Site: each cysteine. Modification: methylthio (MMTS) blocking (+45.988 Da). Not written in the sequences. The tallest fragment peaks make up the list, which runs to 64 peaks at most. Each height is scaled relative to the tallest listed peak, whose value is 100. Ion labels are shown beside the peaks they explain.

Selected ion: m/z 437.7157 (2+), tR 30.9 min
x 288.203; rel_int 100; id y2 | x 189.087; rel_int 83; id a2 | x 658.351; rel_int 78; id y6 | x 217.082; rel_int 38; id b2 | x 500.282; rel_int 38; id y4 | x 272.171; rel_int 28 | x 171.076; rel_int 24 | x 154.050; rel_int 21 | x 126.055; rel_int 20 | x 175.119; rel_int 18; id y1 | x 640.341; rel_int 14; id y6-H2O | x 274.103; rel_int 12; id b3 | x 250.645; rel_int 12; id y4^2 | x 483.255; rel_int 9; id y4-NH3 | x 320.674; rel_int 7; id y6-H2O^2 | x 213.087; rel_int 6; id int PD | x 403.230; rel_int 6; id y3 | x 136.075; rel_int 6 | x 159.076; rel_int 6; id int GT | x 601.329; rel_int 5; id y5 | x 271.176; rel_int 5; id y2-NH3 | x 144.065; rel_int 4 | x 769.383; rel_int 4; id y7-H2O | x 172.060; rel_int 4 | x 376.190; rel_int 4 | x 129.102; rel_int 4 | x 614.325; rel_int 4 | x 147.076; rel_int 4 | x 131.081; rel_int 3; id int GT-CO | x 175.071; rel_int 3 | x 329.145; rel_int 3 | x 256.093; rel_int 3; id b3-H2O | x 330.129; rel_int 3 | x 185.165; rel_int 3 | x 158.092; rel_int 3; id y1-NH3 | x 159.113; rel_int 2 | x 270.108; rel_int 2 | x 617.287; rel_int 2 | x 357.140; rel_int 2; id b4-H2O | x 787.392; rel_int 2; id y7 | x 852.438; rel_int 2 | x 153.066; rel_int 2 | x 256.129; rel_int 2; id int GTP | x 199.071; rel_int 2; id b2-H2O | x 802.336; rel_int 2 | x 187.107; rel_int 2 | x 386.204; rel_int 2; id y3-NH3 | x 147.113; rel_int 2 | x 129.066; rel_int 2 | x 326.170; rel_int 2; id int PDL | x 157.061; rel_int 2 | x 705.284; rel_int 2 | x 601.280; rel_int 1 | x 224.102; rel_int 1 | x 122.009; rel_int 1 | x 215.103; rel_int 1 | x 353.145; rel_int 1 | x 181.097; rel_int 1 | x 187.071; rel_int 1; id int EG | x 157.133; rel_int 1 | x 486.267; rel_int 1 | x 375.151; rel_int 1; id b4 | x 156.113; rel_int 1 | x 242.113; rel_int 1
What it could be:
1) SEGTPDLR: secure, 99%
Modified residues: none
Formula: C35H59N11O15
Error: -2.7 ppm
Intensity explained: 73%
Order taken from the database: none

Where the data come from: Species: Marchantia polymorpha. The enzyme used for digestion was trypsin. Fragment spectra were generated by HCD and measured on Orbitrap Exploris 480.